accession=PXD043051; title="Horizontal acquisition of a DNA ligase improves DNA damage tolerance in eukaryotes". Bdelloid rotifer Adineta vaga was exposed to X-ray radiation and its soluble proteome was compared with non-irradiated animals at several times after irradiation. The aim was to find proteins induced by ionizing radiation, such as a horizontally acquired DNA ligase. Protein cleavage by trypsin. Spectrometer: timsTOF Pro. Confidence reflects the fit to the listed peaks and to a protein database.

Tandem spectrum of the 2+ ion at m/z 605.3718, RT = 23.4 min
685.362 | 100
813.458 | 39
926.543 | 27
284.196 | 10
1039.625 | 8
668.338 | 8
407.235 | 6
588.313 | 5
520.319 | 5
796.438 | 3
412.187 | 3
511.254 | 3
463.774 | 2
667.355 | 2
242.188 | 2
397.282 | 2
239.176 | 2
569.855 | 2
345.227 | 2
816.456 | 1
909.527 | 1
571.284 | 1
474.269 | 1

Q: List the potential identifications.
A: AVILKPNEAVR
Posterior probability: 99%
Other candidates: none

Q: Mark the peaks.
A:
ion	m/z
int LK	242.19
b3	284.20
y3	345.23
b4	397.28
y7²⁺	407.24
int PNEA	412.19
y8²⁺	463.77
y4	474.27
int PNEAV	511.25
y9²⁺	520.32
y10²⁺	569.86
y5-NH3	571.28
y5	588.31
y6-H2O	667.36
y6-NH3	668.34
y6	685.36
y7-NH3	796.44
y7	813.46
y8-NH3	909.53
y8	926.54
y9	1039.63

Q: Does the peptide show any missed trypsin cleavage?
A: None were missed.